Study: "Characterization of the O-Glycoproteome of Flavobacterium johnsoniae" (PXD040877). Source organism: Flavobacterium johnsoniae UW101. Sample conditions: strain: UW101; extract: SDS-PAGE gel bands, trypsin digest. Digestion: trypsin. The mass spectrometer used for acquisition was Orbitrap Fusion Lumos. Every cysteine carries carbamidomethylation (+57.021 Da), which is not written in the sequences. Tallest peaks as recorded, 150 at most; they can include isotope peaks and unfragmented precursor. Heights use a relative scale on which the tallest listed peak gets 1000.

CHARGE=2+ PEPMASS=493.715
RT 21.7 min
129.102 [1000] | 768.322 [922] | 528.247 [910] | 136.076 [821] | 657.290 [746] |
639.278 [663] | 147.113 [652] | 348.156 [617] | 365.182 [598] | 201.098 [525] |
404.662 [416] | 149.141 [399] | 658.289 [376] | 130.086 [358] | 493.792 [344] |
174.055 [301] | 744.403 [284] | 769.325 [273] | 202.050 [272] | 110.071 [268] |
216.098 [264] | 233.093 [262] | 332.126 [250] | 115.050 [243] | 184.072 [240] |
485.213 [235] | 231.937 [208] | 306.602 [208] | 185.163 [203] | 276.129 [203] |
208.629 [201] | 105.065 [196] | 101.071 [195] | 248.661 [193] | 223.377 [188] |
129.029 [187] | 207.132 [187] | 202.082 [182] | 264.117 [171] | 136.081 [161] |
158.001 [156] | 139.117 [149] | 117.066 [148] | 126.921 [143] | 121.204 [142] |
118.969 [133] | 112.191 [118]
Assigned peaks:
101.071: imm Q
115.050: b2
129.102: y1-H2O
130.086: y1-NH3
136.076: imm Y
147.113: y1
184.072: b3-H2O
202.082: b3
216.098: int. SQ
348.156: y2-NH3
365.182: y2
528.247: y3
639.278: y4-H2O
657.290: y4
658.289: y4 13C
768.322: y5-NH3
769.325: y5-NH3 13C
Putative peptide: GGSQEYW[Dioxidation]K
Match confidence: probable
Molecular formula: C43H59N11O16
Monoisotopic mass: 985.4141 Da
Matched intensity: 57%
Bonds covered: 6 of 7
Species: Flavobacterium johnsoniae
Measured neutral mass: 985.415 Da
Order not shown by the fragments: none